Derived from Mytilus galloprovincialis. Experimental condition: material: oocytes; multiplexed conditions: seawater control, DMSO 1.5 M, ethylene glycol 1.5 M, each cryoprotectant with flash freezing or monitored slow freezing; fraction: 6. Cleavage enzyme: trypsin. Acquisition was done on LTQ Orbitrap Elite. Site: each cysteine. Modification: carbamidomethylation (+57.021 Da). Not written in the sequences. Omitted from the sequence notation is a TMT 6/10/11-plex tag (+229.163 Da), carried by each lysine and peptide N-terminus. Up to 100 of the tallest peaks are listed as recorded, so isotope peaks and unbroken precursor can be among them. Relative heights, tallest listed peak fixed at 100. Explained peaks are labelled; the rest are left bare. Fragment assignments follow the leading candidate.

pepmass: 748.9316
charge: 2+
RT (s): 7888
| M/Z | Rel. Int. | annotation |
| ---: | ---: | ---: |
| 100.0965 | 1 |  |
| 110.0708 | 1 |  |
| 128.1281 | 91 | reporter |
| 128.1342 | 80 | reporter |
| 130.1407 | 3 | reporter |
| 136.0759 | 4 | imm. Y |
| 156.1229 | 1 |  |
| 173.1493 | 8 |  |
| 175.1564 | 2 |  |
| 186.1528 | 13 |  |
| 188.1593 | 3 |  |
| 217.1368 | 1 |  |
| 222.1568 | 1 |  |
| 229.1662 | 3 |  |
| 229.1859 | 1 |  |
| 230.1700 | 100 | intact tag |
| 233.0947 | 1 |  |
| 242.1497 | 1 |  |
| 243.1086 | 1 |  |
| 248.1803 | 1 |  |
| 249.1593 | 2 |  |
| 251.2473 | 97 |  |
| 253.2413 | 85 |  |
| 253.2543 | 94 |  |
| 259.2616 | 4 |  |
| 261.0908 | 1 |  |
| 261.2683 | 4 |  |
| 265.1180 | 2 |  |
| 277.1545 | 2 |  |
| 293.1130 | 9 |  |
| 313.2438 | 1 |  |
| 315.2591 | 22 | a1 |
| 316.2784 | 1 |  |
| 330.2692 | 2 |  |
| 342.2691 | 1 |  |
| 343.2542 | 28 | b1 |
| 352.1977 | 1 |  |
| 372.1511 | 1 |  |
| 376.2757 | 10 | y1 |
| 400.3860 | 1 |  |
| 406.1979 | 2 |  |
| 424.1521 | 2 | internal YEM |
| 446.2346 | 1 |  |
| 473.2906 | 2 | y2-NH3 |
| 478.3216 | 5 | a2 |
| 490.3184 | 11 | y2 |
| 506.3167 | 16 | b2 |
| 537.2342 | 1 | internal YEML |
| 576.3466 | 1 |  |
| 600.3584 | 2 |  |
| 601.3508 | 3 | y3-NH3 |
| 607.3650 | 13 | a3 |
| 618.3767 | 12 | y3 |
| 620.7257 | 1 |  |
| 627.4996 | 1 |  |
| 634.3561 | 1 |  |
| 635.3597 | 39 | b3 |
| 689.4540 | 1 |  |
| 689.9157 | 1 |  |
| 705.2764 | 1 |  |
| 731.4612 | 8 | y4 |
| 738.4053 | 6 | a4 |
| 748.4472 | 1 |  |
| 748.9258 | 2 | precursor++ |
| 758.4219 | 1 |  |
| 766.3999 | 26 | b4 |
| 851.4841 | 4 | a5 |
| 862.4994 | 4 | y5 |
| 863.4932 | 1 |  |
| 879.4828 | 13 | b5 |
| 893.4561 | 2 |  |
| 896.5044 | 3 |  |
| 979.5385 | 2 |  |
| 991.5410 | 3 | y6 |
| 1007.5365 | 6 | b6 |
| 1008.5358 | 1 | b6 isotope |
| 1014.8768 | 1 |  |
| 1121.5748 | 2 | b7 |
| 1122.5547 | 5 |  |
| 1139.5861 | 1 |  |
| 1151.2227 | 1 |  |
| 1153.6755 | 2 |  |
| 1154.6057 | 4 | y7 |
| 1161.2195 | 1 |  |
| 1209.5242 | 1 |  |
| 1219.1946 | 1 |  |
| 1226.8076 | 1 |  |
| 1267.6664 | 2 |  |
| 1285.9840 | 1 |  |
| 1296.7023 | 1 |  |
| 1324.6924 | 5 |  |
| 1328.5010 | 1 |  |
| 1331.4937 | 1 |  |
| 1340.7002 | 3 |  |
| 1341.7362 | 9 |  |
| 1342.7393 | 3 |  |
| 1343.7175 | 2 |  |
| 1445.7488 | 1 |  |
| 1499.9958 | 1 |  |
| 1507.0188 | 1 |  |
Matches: {"LYEMLQNK": "99%"}
Elemental formula: C62[13C]8H115N13[15N]2O18S
Bond coverage: 7 of 7
Observed mass: 1495.849 Da
Order not fixed by the main ion series: none